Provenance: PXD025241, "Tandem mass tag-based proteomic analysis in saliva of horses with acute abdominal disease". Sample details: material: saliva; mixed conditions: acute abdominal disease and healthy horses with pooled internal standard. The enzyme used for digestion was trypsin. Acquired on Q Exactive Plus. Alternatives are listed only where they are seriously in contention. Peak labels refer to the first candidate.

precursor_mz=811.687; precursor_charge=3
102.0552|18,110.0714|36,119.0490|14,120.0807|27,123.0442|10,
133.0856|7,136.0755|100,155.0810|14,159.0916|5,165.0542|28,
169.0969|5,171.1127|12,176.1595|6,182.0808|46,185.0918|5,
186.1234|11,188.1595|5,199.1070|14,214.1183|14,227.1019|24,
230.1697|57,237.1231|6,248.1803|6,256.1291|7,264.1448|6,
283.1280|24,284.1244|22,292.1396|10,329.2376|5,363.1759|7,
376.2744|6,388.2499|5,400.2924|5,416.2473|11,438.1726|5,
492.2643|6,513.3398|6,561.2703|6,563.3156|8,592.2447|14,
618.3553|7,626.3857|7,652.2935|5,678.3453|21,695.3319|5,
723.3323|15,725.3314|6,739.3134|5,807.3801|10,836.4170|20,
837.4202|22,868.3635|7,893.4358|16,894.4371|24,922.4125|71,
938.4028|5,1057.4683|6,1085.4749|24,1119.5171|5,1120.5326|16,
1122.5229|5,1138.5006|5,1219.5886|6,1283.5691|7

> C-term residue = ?
Tyrosine, written Y.

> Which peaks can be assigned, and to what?
136.08 (Y immonium), 922.41 (b5), 230.17 (cleaved tag), 182.08 (y1), 110.07 (H immonium), 120.08 (F immonium), 283.13 (y2), 1085.47 (b6), 678.35 (b3), 102.06 (E immonium), 155.08 (PG internal), 199.11 (PT internal), 171.11 (PT-CO internal), 416.25 (b1), 807.38 (b4), 292.14 (PGH internal), 563.32 (b2), 363.18 (PGHA internal), 1283.57 (b8), 256.13 (TPG internal), 388.25 (a1), 159.09 (W immonium)

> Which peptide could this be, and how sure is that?
(tmt)-WFDEDYPTPGHAGGDFETY
Confidence: firm
Not ruled out: none

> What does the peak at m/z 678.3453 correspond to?
m/z 678.3453: b3, the first 3 residues (WFD), charge 1+.